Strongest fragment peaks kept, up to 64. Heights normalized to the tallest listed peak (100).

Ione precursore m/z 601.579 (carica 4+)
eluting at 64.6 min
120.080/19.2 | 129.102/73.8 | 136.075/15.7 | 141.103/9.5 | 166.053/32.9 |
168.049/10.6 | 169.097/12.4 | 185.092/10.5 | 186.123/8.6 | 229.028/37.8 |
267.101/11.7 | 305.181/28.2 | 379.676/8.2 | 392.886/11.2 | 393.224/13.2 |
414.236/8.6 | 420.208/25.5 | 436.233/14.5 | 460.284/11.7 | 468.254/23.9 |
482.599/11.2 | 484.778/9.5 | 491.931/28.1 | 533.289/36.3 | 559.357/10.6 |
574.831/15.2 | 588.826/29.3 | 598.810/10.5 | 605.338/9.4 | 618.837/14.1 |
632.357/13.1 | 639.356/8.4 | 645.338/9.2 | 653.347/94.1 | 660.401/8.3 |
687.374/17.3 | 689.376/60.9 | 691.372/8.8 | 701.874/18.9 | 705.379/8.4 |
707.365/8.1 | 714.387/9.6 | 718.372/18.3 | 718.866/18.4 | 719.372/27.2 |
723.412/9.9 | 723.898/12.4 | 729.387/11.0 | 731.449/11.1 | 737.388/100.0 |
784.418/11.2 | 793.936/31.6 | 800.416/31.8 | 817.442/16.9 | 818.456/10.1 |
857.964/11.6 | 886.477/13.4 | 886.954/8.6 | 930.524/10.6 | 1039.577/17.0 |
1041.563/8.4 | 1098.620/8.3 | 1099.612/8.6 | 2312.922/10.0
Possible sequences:
1. K[+57.0215]RLEAELAAHEPAIQGVLDTGK 45%
2. KRLEAE[+57.0215]LAAHEPAIQGVLDTGK 15%
3. [+57.0215]-KRLEAELAAHEPAIQGVLDTGK 10%
4. KRLE[+57.0215]AELAAHEPAIQGVLDTGK 10%
Positional isomers that this scan does not fully resolve.
Protein match: Spectrin alpha chain, non-erythrocytic 1 (SPTAN1, Q13813); Species: Homo sapiens; Observed mass: 2402.287 Da
Identified fragments (best match): 129.10 [y1-H2O], 141.10 [internal PA-CO], 169.10 [internal PA], 186.12 [y2-H2O], 305.18 [y3], 392.89 [b10³⁺], 393.22 [internal LAAH], 420.21 [y4], 468.25 [b12³⁺], 484.78 [b8²⁺], 491.93 [b13³⁺], 533.29 [y5], 588.83 [b10²⁺], 605.34 [y12-H2O²⁺], 632.36 [y6], 653.35 [b11²⁺], 689.38 [y7], 701.87 [b12²⁺], 718.37 [y14²⁺], 737.39 [b13²⁺], 784.42 [b6], 793.94 [b14²⁺], 800.42 [y8-NH3], 817.44 [y8], 857.96 [b15²⁺], 886.48 [b16²⁺], 930.52 [y9], 1039.58 [b9], 1041.56 [b19-NH3²⁺], 1098.62 [y11]

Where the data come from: The sample is from Homo sapiens. Sample details: material: frontal cortex; clinical group: Alzheimer's disease. Proteins were subjected to digestion with Lys-N. Tandem mass spectra were obtained on Orbitrap Eclipse by means of HCD fragmentation.